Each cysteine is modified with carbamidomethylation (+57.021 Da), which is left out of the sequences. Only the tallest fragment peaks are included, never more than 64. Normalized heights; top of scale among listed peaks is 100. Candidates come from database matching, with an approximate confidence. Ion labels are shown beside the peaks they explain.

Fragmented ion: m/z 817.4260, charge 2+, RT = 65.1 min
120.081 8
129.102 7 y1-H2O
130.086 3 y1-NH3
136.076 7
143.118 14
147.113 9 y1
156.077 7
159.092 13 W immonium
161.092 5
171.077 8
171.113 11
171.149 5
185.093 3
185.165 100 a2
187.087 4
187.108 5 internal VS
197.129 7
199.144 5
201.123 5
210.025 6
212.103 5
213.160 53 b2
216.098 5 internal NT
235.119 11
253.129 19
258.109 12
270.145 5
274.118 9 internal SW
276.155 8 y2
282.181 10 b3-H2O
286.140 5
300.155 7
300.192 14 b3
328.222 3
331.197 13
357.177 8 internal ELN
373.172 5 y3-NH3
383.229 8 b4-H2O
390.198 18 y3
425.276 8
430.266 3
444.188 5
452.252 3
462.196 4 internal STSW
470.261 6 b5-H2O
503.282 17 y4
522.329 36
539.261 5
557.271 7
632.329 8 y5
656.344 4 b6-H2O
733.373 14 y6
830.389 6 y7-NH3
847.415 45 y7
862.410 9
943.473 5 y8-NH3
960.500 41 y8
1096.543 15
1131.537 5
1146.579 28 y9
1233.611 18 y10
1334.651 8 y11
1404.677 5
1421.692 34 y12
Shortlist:
#1 IVSTSWLNTELNEK (99%)
PTMs: none
Monoisotopic mass: 1632.8359 Da
Precursor mass error: +0.9 ppm
Protein match: Rhodanese domain-containing protein (PLOB_00043910, A0ABN8PK52)
Protein's organism: Porites lobata
Measured neutral mass: 1632.837 Da
Peptide ends: one end was not made by the enzyme

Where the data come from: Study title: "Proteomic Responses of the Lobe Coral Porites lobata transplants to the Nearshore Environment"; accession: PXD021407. Sample origin: Porites lobata. Experimental condition: material: coral fragment; extract: host S9 post-mitochondrial protein fraction, tryptic digest. Proteins were cut into peptides with trypsin. Recorded with HCD fragmentation (instrument: Q Exactive).